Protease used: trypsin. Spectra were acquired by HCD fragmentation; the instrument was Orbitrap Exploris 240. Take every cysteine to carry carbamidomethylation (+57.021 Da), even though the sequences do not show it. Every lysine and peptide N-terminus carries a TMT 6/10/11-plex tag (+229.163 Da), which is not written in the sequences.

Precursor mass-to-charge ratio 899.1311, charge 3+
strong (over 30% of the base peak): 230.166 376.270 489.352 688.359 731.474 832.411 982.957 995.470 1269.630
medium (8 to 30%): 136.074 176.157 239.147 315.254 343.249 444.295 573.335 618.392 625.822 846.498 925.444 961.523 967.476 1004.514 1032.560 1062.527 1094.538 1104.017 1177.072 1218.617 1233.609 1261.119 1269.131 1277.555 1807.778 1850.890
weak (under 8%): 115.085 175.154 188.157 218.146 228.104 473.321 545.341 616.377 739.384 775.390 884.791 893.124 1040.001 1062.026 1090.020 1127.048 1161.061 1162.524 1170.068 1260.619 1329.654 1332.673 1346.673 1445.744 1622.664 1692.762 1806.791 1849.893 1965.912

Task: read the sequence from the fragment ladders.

The 3+ precursor ion, m/z 899.1311, has neutral mass 2694.371 Da.

In the y series, reading runs from the C-terminus and begins at water plus a proton (19.018):
y1 376.270: +357.252 = K(+229.16)
y2 489.352: +113.082 = L/I
y3 618.392: +129.040 = E
y4 731.474: +113.082 = L/I
y5 846.498: +115.024 = D
y6 961.523: +115.025 = D
y7 1032.560: +71.037 = A
y9 1218.617: +186.057 = a gap that fits A + D, or E + G (order open)
y10 1346.673: +128.056 = Q
y11 1445.744: +99.071 = V
Taking the last y ion from MH+ leaves 1249.63 = an unassigned stretch

b series (read from the N-terminus; start 1.007, a proton):
b1 343.249: +342.242 = L/I with the terminal +229.16
b2 444.295: +101.046 = T
b3 573.335: +129.040 = E
b4 688.359: +115.024 = D
b5 775.390: +87.031 = S
b6 832.411: +57.021 = G
b7 995.470: +163.059 = Y
b8 1094.538: +99.068 = V
b? 1849.893: +755.355 = an unassigned stretch

Given the precursor mass, the b ion at 1094.538 and the y ion at 1445.744 break bonds that are 156.10 apart: R

Reading, N- to C-terminus: LTEDSGYVRVQ<186.057>ADDLELK (unresolved stretches are given as masses). Each L may be isoleucine.

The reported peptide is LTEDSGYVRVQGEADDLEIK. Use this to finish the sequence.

186.057: GE, 186.064 by calculation
The whole peptide comes to 2694.412 Da, against 2694.371 measured.

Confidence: 0.99
Marked peaks: {"y(1)+": 376.27, "y(2)+": 489.35, "y(3)+": 618.39, "y(4)+": 731.47, "y(5)+": 846.50, "y(6)+": 961.52, "y(7)+": 1032.56, "y(9)+": 1218.62, "y(10)+": 1346.67, "y(11)+": 1445.74, "y(16)++": 1004.51, "y(17)++": 1062.03, "y(19)++": 1177.07, "b(1)+": 343.25, "b(2)+": 444.30, "b(3)+": 573.34, "b(4)+": 688.36, "b(5)+": 775.39, "b(6)+": 832.41, "b(7)+": 995.47, "b(8)+": 1094.54, "b(9)++": 625.82, "b(11)++": 739.38, "b(15)+": 1849.89, "b(15)++": 925.44, "b(16)++": 982.96, "b(18)++": 1104.02, "y(10)-NH3+": 1329.65, "b(9)-NH3+": 1233.61, "b(10)-NH3+": 1332.67, "a(1)+": 315.25, "a(3)+": 545.34, "a(7)+": 967.48, "precursor-H2O+++": 893.12, "Y immonium": 136.07, "intact tag": 230.17, "y(17)++ iso1": 1062.53, "b(15)+ iso1": 1850.89}